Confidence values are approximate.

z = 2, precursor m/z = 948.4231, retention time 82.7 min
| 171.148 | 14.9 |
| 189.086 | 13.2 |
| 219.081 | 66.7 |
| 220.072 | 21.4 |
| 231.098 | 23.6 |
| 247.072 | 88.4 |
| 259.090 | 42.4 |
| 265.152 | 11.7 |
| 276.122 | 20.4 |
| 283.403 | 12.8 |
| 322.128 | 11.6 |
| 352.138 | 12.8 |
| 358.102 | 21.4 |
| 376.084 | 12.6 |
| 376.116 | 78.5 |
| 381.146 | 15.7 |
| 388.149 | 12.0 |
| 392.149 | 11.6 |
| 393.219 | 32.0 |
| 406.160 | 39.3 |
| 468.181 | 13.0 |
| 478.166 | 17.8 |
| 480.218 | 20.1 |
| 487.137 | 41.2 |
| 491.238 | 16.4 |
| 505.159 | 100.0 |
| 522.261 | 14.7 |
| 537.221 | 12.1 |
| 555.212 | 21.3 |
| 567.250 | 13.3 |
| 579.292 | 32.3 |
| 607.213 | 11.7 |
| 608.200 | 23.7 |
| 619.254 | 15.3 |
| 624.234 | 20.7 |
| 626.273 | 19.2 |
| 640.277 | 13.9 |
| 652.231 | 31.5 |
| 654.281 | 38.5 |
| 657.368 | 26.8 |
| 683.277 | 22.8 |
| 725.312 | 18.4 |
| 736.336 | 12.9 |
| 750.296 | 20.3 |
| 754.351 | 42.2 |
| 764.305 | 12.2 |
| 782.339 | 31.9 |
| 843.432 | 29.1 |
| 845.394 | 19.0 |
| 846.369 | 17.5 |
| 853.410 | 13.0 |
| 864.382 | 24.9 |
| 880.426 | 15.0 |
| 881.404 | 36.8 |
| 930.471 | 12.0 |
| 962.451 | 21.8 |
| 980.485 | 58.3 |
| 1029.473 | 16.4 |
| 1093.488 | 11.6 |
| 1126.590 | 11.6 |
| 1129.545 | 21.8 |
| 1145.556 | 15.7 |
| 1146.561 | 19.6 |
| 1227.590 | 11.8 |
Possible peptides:
1) DMEEFVQSSGEHGVVVF - 99%
Modified residues: none; Monoisotopic mass: 1894.8407 Da; Mass error: -4.8 ppm; Cleavages seen: 9 of 16; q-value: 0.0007; Neutral mass: 1894.832 Da; Specificity: one end was not made by the enzyme
Fragment assignments: 505.16 is b4 | 247.07 is b2 | 376.12 is b3 | 219.08 is a2 | 406.16 is internal EEF | 652.23 is b5 | 843.43 is y8 | 657.37 is y6 | 358.10 is b3-H2O | 624.23 is a5 | 1146.56 is y11 iso1 | 1145.56 is y11 | 388.15 is internal EEF-H2O | 930.47 is y9 | 1227.59 is y12-NH3 | 265.15 is y2

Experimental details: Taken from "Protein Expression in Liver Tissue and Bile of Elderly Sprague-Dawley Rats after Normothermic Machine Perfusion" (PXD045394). The sample derives from Rattus norvegicus. Conditions of this sample: strain: Sprague-Dawley; material: liver tissue. Cleaved with trypsin. Mass spectrometer used: impact II.